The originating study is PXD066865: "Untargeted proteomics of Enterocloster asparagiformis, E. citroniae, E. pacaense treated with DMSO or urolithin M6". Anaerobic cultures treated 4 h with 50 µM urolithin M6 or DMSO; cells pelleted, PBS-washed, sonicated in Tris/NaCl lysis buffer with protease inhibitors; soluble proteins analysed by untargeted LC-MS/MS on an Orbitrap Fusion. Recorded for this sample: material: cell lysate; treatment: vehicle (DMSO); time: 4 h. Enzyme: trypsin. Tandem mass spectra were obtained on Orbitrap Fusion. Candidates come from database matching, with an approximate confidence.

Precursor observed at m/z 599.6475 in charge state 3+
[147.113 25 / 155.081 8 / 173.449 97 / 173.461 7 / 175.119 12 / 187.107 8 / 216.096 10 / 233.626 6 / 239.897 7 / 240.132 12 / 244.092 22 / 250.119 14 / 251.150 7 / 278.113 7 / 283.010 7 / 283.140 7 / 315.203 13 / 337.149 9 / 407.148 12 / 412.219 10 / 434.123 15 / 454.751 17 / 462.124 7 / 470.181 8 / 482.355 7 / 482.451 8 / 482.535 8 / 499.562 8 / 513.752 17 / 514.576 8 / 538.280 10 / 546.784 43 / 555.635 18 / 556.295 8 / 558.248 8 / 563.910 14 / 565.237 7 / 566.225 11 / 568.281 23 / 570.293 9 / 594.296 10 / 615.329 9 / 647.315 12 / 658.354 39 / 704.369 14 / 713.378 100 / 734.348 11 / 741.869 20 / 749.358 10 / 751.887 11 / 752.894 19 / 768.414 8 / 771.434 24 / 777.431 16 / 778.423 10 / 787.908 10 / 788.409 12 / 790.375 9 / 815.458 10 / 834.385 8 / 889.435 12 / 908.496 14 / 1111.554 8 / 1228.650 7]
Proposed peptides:
1) DQKPTGYVHLGTANPAK (very strong)
Elemental formula: C79H125N23O25
Precursor mass error: -0.6 ppm
Share of listed intensity explained: 40%
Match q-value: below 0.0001
Measured neutral mass: 1795.921 Da
Fragment matches: y14^2 at 713.378 | y7 at 658.354 | y1 at 147.113 | y8 at 771.434 | b2 at 244.092 | b14^2 at 741.869 | b9^2 at 513.752 | y9^2 at 454.751 | y15^2 at 777.431 | y9 at 908.496 | y14-18^2 at 704.369 | y3 at 315.203 | b8 at 889.435 | y4-17 at 412.219 | a2 at 216.096 | b7 at 790.375 | b5 at 570.293 | y15-18^2 at 768.414 | int. ANP at 283.140